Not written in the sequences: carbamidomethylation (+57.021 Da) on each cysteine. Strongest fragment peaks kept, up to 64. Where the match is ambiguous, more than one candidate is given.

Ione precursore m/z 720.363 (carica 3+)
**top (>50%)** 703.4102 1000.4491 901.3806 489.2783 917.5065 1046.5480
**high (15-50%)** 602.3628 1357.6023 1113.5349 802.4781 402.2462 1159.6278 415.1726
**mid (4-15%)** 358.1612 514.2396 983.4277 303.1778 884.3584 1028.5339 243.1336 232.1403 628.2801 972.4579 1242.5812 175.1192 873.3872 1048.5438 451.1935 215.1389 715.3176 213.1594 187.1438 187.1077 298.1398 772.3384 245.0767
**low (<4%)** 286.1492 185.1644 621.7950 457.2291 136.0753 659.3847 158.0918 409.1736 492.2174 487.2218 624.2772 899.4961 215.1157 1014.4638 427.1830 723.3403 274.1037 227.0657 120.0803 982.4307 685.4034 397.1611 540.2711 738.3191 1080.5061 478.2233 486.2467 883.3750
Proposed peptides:
1. YNHVNSGEVLEDVTLSVAGR (prob. 0.99)
Formula: C92H147N27O33 | Monoisotopic mass: 2158.0655 Da | Bonds covered: 17 of 19 | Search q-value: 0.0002 | Precursor neutral mass: 2158.067 Da | Order taken from the database: Y1-H3
Peak identities:
imm. Y	136.0753
y1-NH3	158.0918
y1	175.1192
internal-VL-CO	185.1644
internal-SV	187.1077
internal-TL-CO	187.1438
internal-VL	213.1594
y2-NH3	215.1157
internal-TL	215.1389
internal-ED-H2O	227.0657
y2	232.1403
internal-LE	243.1336
internal-ED	245.0767
internal-SGE	274.1037
y3-NH3	286.1492
y3	303.1778
b6++	358.1612
b3-H2O	397.1611
y4	402.2462
b3	415.1726
b8++	451.1935
internal-VLED	457.2291
a4	486.2467
y5	489.2783
b9-NH3++	492.2174
b4	514.2396
y6	602.3628
b11++	621.7950
b5	628.2801
y7-H2O	685.4034
y7	703.4102
b6	715.3176
b7	772.3384
y8	802.4781
a8	873.3872
b8-H2O	883.3750
b8-NH3	884.3584
y9-H2O	899.4961
b8	901.3806
y9	917.5065
a9	972.4579
b9-H2O	982.4307
b9-NH3	983.4277
b9	1000.4491
y10-H2O	1028.5339
y10	1046.5480
b10	1113.5349
y11	1159.6278
b11	1242.5812
b12	1357.6023

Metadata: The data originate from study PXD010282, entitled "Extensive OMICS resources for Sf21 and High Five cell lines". Organisms in this study: Spodoptera frugiperda and Trichoplusia ni. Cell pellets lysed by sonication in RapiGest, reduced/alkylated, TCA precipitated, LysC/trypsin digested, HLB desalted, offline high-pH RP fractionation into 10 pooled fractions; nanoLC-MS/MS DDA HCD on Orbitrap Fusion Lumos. The sample: strain: High Five; material: cells; extract: tryptic peptides, high pH reversed-phase prefractionated; method: MaxQuant Andromeda peak list, HCD FTMS. Enzyme: trypsin. The software merged each recognised isotope cluster into one peak at charge 1.